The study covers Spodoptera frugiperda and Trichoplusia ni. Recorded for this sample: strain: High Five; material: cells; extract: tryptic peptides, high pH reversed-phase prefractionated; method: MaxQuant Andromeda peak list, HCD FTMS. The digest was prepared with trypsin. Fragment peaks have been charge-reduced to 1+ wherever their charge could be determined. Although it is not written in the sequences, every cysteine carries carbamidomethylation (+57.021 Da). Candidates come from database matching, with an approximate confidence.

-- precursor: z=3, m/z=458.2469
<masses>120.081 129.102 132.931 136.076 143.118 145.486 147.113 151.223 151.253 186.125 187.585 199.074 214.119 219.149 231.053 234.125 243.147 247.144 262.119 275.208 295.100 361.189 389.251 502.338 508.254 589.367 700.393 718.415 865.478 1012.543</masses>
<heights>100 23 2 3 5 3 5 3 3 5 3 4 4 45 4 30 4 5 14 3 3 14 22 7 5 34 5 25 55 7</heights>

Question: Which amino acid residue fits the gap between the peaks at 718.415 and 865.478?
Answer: gap=147.063; residue=phenylalanine (F); residue mass=147.068

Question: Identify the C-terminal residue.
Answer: Lysine, symbol K.

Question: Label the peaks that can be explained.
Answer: 147.113 is y1 +K, 275.208 is y2 +K, 389.251 is y4 +GG, 502.338 is y5 +L, 589.367 is y6 +S, 718.415 is y7 +E, 865.478 is y8 +F, 1012.543 is y9 +F, 247.144 is b2 +FV, 361.189 is b3 +N, 508.254 is b4 +F, 129.102 is y1-H2O, 700.393 is y7-H2O, 219.149 is a2, 186.125 is int. GK, 214.119 is int. VN, 234.125 is int. NF-CO, 243.147 is int. GGK, 262.119 is int. NF, 120.081 is immonium F

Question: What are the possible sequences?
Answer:
#1 FVNFFESLGGKK	firm